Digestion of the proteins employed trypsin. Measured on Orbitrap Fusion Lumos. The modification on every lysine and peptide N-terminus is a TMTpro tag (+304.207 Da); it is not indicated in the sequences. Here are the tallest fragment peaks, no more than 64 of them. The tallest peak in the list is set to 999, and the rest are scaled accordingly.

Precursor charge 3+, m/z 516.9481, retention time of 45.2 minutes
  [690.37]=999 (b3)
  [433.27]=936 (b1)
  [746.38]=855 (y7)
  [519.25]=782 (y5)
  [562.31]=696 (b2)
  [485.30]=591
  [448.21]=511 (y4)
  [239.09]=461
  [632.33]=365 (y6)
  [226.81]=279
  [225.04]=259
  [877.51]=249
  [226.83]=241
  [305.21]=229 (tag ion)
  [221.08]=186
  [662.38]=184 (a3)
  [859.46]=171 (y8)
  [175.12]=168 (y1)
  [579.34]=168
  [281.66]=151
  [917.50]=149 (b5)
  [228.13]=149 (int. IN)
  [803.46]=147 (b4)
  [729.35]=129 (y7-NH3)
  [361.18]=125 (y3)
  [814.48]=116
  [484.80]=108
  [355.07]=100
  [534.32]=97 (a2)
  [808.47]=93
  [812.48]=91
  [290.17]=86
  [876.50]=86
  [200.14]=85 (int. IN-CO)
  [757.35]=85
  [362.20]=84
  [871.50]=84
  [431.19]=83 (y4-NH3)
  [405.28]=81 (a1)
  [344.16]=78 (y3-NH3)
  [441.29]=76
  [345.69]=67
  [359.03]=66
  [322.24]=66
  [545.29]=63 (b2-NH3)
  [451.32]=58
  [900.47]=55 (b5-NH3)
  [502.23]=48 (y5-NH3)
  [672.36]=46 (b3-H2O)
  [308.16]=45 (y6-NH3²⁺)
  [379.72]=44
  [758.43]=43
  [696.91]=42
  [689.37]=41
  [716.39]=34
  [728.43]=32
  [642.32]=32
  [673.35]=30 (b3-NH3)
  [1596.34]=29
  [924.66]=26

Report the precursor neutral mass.
M = (m/z − 1.00728) × 3 = 1547.822 Da.

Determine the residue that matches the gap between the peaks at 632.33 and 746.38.
The match is asparagine (N): gap 114.05, residue mass 114.04.

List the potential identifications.
QEQINLASGER
Match confidence: 0.99